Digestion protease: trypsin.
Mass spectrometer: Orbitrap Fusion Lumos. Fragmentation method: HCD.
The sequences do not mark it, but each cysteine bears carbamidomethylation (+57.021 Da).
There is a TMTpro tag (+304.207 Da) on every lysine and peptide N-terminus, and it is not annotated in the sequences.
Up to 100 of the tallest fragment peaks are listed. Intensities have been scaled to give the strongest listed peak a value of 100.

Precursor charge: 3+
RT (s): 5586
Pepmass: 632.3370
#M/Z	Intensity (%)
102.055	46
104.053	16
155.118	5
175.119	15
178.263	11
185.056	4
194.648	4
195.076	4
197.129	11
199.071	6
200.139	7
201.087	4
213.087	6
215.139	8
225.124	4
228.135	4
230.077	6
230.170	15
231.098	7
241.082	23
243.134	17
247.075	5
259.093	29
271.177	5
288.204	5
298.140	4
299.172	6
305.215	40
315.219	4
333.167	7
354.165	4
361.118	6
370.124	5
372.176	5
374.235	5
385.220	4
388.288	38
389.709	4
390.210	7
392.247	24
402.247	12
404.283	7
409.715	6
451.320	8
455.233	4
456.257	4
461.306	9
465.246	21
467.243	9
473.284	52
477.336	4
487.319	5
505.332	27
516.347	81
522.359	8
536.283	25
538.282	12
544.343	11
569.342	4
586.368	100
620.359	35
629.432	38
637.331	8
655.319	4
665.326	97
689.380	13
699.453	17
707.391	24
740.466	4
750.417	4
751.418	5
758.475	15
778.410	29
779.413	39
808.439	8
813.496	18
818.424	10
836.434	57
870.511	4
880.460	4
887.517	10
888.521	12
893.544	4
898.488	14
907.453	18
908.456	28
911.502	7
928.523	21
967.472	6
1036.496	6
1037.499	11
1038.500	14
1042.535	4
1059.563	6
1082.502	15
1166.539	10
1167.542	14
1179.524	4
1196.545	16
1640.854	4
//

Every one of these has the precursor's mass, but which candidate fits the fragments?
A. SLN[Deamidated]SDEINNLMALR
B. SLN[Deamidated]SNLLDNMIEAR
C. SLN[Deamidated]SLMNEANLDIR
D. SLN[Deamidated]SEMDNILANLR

SLN[Deamidated]SEMDNILANLR (D). b and y ions that find a matching peak: 6 for A, 5 for B, 6 for C and 17 for D.

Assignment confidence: very high, 99%
Ions assigned:
mz,ion
175.119,y1+
288.204,y2+
402.247,y3+
473.284,y4+
586.368,y5+
699.453,y6+
813.496,y7+
928.523,y8+
1059.563,y9+
392.247,b1+
505.332,b2+
620.359,b3+
707.391,b4+
836.434,b5+
967.472,b6+
1082.502,b7+
1196.545,b8+
271.177,y2-NH3+
385.220,y3-NH3+
456.257,y4-NH3+
569.342,y5-NH3+
911.502,y8-NH3+
1042.535,y9-NH3+
487.319,b2-H2O+
689.380,b4-H2O+
818.424,b5-H2O+
1179.524,b8-NH3+
477.336,a2+
808.439,a5+
299.172,internal-LAN
361.118,internal-MDN
102.055,imm E
104.053,imm M
305.215,cleaved tag